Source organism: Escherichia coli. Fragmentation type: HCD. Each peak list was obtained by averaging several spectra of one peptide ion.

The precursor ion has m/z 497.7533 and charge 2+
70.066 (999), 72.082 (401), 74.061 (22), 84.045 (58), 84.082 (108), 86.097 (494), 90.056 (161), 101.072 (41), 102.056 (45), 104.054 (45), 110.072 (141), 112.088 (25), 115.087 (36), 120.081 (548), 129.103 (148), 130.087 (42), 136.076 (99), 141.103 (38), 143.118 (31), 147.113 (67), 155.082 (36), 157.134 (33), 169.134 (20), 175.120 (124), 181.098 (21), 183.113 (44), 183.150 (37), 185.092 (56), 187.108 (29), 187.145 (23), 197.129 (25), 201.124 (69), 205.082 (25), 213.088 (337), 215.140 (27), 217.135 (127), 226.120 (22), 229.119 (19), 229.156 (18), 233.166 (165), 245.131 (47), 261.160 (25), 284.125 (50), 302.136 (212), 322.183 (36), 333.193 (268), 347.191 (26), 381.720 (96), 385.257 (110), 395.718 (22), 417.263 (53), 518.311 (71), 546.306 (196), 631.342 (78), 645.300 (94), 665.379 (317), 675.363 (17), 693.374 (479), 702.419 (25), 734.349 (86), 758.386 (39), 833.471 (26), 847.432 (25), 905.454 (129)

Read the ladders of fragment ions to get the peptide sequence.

Taking the precursor at m/z 497.7533 with its charge of 2+, we get a neutral mass of 993.492 Da.

Stepping through the y ions from the C-terminus, beginning from water plus a proton (19.018):
y1 90.056: +71.038 = A
y2 205.082: +115.026 = D
y3 302.136: +97.054 = P
y? 734.349: +432.213 = residues left unassigned
y? 847.432: +113.083 = L/I
Taking the last y ion from MH+ leaves 147.07 = F

Here is the b series, read from the N-terminus and starting from a proton (1.007):
b2 261.160: +260.153 = a gap (could be F + L/I, in either order)
b3 417.263: +156.103 = R
b4 546.306: +129.043 = E
b5 693.374: +147.068 = F
b7 905.454: +212.080 = a gap (could be D + P, in either order)
Last b ion to whole peptide (MH+, less water): 71.03 = A

The sequence assigned to this spectrum is FIREFPDA, and its computed mass is 993.492 Da. The ladders do not distinguish L from I.

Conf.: 99%
Marked peaks:
90.056  y1
205.082  y2
302.136  y3
734.349  y6
847.432  y7
261.160  b2
417.263  b3
546.306  b4
693.374  b5
347.191  b5++
395.718  b6++
905.454  b7
284.125  y3-H2O
675.363  b5-H2O
233.166  a2
518.311  a4
665.379  a5
185.092  internal PD-CO
213.088  internal PD
217.135  internal FP-CO
245.131  internal FP
70.066  imm(P)
84.045  imm(E-H2O)
86.097  imm(L/I)
102.056  imm(E)
112.088  imm(R-NH3)
120.081  imm(F)